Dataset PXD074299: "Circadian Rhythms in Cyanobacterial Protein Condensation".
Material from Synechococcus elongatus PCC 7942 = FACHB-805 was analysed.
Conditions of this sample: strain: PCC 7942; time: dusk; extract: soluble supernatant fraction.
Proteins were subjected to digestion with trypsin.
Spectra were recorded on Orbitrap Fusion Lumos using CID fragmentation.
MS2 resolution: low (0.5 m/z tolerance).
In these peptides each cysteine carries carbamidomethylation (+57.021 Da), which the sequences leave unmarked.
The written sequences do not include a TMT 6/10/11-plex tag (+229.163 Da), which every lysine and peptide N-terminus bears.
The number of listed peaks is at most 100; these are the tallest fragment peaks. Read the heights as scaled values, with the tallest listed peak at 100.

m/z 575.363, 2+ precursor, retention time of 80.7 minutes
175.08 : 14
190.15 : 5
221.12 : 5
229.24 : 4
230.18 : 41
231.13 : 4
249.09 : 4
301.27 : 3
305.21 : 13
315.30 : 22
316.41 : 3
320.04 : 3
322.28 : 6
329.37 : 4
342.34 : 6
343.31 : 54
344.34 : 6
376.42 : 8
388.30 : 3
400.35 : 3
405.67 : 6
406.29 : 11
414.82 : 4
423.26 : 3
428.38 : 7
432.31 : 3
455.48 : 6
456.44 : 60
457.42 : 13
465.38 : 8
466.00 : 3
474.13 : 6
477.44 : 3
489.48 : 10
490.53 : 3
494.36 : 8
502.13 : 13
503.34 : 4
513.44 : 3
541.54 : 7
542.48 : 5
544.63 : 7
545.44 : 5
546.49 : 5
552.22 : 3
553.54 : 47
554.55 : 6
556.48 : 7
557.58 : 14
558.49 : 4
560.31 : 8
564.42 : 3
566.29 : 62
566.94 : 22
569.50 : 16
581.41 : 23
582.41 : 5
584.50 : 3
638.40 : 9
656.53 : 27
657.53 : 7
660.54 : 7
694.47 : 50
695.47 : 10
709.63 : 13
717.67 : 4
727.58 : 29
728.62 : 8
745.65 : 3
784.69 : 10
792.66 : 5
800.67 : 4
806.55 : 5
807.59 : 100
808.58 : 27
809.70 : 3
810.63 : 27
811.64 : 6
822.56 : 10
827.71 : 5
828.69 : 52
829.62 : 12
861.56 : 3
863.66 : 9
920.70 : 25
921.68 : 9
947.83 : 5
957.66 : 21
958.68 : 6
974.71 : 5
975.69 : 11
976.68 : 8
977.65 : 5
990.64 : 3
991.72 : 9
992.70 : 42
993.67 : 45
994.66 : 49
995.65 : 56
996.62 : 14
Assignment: LLLSATFR (0.99)
PTMs: only the fixed ones
Elemental formula: C51[13C]4H93N12[15N]O13
Explained intensity: 53%
Bonds covered: 7 of 7
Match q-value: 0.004
Source protein: Phycobilisome rod-core linker polypeptide (Synpcc7942_2030, Q31LK9)
Position in protein: 84-91
Species: Synechococcus elongatus
Identified fragments: 175.08 y1, 322.28 y2, 423.26 y3, 494.36 y4, 581.41 y5, 694.47 y6, 807.59 y7, 343.31 b1, 456.44 b2, 569.50 b3, 656.53 b4, 727.58 b5, 828.69 b6, 975.69 b7, 305.21 y2-17, 406.29 y3-17, 709.63 b5-18, 810.63 b6-18, 957.66 b7-18, 315.30 a1, 428.38 a2, 541.54 a3, 800.67 a6, 566.29 precursor-18^2, 457.42 b2 isotope, 582.41 y5 isotope, 657.53 b4 isotope, 695.47 y6 isotope, 728.62 b5 isotope, 808.58 y7 isotope, 811.64 b6-18 isotope, 829.62 b6 isotope, 958.68 b7-18 isotope, 976.68 b7 isotope